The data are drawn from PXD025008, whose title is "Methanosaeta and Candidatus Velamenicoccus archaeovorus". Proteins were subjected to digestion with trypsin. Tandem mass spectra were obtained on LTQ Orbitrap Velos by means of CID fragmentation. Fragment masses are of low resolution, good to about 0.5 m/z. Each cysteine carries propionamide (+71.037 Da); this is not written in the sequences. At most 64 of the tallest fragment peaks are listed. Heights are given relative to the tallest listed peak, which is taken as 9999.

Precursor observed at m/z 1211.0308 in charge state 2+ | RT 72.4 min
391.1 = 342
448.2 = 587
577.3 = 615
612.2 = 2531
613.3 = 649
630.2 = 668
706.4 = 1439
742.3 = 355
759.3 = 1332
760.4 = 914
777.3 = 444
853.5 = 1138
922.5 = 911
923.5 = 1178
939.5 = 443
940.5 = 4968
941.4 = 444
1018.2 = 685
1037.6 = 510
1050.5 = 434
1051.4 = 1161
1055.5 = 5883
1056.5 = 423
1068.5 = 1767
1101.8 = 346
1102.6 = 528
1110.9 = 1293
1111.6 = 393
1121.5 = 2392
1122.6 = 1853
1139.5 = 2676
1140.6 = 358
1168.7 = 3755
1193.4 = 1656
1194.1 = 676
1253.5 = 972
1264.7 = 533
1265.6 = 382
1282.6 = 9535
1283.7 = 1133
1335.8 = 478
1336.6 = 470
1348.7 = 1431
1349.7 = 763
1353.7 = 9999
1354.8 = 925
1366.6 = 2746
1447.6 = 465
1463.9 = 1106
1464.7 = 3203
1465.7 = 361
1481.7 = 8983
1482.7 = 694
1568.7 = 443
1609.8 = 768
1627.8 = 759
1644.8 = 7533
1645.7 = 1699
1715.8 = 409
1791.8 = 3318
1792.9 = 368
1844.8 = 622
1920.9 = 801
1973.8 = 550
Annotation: {"448.2": "y4", "577.3": "y5", "612.2": "b5-H2O", "630.2": "b5", "706.4": "y6", "759.3": "b6-H2O", "777.3": "b6", "853.5": "y7", "922.5": "y8-H2O or b7-H2O", "923.5": "y8-NH3 or b7-NH3", "940.5": "y8 or b7", "1018.2": "y17^2", "1037.6": "y9-H2O", "1050.5": "b8-H2O", "1051.4": "b8-NH3", "1055.5": "y9", "1056.5": "y9 M+1", "1068.5": "b8", "1110.9": "y18^2", "1111.6": "a9", "1121.5": "b9-H2O", "1122.6": "b9-H2O M+1", "1139.5": "b9", "1140.6": "b9 M+1", "1168.7": "y10", "1253.5": "b10", "1264.7": "y11-H2O", "1282.6": "y11", "1283.7": "y11 M+1", "1335.8": "y12-H2O", "1348.7": "b11-H2O", "1353.7": "y12", "1354.8": "y12 M+1", "1366.6": "b11", "1464.7": "b12-NH3 or y13-NH3", "1481.7": "y13", "1482.7": "y13 M+1", "1568.7": "b13", "1627.8": "y14-NH3", "1644.8": "y14", "1645.7": "y14 M+1", "1715.8": "b14", "1791.8": "y15", "1792.9": "y15 M+1", "1844.8": "b15", "1920.9": "y16", "1973.8": "b16"}
Leading candidate: EAWNEFYQANLDSFEETAEK, very high
Precursor mass error: +1.1 ppm; Matched intensity: 90%; Backbone bonds with an ion: 14 of 19; Neutral mass: 2420.047 Da